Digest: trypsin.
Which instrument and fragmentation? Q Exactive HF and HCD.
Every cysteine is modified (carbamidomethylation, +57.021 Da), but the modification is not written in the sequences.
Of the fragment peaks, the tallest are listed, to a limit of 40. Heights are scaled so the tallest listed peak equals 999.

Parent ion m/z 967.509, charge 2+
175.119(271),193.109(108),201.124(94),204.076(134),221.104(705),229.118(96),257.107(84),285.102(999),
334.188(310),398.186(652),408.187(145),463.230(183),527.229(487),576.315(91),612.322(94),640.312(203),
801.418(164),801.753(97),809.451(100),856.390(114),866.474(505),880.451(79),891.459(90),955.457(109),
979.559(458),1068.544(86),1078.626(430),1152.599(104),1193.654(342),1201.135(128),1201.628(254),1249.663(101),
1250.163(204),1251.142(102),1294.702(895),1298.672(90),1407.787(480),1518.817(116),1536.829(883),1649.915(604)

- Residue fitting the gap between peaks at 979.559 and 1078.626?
  A residue mass of 99.068, that of valine (V), matches the observed gap of 99.067.

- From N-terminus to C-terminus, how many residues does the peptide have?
  A total of 17 residues.

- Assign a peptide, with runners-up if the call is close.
  M[Oxidation]HIEITDVLGSTSLFVR (confidence 0.98)

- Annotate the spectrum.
  - y1+, 175.119
- int(SL), 201.124
- b2-CH4SO+, 221.104
- a2+, 257.107
- b2+, 285.102
- b3-CH4SO+, 334.188
- b3+, 398.186
- b4-CH4SO+, 463.230
- b4+, 527.229
- b5-CH4SO+, 576.315
- a5+, 612.322
- b5+, 640.312
- y7+, 809.451
- b7+, 856.390
- y8+, 866.474
- b16++, 880.451
- b8-CH4SO+, 891.459
- b8+, 955.457
- y9+, 979.559
- b9+, 1068.544
- y10+, 1078.626
- y11+, 1193.654
- y12+, 1294.702
- y13+, 1407.787
- y14-H2O+, 1518.817
- y14+, 1536.829
- y15+, 1649.915